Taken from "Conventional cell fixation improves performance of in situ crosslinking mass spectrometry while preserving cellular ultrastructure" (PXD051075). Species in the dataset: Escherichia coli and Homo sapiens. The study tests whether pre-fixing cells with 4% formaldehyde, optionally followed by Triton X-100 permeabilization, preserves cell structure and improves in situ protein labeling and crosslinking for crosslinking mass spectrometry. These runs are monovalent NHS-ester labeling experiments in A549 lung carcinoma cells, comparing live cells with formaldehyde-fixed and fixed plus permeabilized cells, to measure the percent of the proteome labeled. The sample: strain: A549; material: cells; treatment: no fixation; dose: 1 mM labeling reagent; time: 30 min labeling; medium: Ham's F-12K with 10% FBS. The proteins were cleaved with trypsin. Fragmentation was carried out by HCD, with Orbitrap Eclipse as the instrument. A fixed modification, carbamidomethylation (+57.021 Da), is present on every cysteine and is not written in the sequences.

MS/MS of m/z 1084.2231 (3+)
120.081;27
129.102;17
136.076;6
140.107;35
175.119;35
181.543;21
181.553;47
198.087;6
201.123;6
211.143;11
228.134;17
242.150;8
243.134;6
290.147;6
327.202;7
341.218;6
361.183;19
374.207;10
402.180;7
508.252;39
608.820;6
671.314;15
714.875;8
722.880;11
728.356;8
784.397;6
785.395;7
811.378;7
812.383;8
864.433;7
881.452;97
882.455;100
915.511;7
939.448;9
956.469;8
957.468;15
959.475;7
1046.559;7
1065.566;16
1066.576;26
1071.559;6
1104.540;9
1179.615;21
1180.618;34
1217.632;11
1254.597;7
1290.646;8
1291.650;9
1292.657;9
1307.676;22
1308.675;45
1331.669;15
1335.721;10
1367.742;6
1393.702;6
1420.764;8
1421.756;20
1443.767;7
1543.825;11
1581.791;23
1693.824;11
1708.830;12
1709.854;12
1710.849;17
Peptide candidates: {"EVKGDLENAFLNLVQCIQNK(prop)PLYFADR": 0.90}
Elemental formula: C146H228N38O44S; Measured neutral mass: 3249.647 Da
Matched peaks:
120.081;27 <F immonium>
129.102;17 <unassigned>
136.076;6 <Y immonium>
140.107;35 <unassigned>
175.119;35 <y1>
181.543;21 <unassigned>
181.553;47 <unassigned>
198.087;6 <unassigned>
201.123;6 <a2>
211.143;11 <unassigned>
228.134;17 <unassigned>
242.150;8 <unassigned>
243.134;6 <unassigned>
290.147;6 <y2>
327.202;7 <int. NLV>
341.218;6 <int. LNL>
361.183;19 <y3>
374.207;10 <int. PLY>
402.180;7 <int. QCI>
508.252;39 <y4>
608.820;6 <b11++>
671.314;15 <y5>
714.875;8 <unassigned>
722.880;11 <unassigned>
728.356;8 <unassigned>
784.397;6 <y6>
785.395;7 <y6 isotope>
811.378;7 <unassigned>
812.383;8 <unassigned>
864.433;7 <y7-NH3>
881.452;97 <y7>
882.455;100 <y7 isotope>
915.511;7 <unassigned>
939.448;9 <b9-NH3>
956.469;8 <b9>
957.468;15 <unassigned>
959.475;7 <unassigned>
1046.559;7 <unassigned>
1065.566;16 <y8>
1066.576;26 <unassigned>
1071.559;6 <unassigned>
1104.540;9 <unassigned>
1179.615;21 <y9>
1180.618;34 <unassigned>
1217.632;11 <unassigned>
1254.597;7 <unassigned>
1290.646;8 <y10-NH3>
1291.650;9 <y10-NH3 isotope>
1292.657;9 <y10-NH3 2nd isotope>
1307.676;22 <y10>
1308.675;45 <unassigned>
1331.669;15 <unassigned>
1335.721;10 <unassigned>
1367.742;6 <unassigned>
1393.702;6 <unassigned>
1420.764;8 <y11>
1421.756;20 <unassigned>
1443.767;7 <b13>
1543.825;11 <unassigned>
1581.791;23 <unassigned>
1693.824;11 <unassigned>
1708.830;12 <y13>
1709.854;12 <unassigned>
1710.849;17 <unassigned>